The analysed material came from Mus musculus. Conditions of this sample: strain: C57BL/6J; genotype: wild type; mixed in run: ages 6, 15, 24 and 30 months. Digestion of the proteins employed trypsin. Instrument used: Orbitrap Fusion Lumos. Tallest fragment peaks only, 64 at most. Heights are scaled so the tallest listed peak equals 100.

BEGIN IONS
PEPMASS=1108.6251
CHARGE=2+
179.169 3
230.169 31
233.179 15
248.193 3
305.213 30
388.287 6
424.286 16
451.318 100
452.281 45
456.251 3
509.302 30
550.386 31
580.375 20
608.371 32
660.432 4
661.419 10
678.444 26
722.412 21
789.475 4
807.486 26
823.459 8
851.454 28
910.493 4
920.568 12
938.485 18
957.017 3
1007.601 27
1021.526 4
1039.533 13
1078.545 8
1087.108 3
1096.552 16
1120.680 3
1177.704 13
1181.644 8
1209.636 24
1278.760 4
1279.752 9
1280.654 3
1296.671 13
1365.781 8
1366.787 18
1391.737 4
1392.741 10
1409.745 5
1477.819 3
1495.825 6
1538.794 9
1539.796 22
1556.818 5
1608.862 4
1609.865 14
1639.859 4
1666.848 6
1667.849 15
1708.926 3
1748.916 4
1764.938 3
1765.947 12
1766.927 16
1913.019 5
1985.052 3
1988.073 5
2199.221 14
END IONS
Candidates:
1. [TMTpro]-FGVNESTGLSLEQVK[TMTpro] [very high, 99%]
Modified residues: a TMTpro tag on the N-terminus and a TMTpro tag on K15
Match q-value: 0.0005
Neutral mass: 2215.236 Da
Specificity: one end was not made by the enzyme
Peak identities: 451.318 (y1) | 550.386 (y2) | 678.444 (y3) | 807.486 (y4) | 920.568 (y5) | 1007.601 (y6) | 1120.680 (y7) | 1177.704 (y8) | 1278.760 (y9) | 1365.781 (y10) | 1608.862 (y12) | 452.281 (b1) | 509.302 (b2) | 608.371 (b3) | 722.412 (b4) | 851.454 (b5) | 938.485 (b6) | 1039.533 (b7) | 1096.552 (b8) | 1209.636 (b9) | 1296.671 (b10) | 1409.745 (b11) | 1538.794 (b12) | 1666.848 (b13) | 660.432 (y3-H2O) | 661.419 (y3-NH3) | 789.475 (y4-H2O) | 1021.526 (b7-H2O) | 1078.545 (b8-H2O) | 1391.737 (b11-H2O) | 424.286 (a1) | 580.375 (a3) | 823.459 (a5) | 910.493 (a6) | 1181.644 (a9) | 305.213 (intact tag)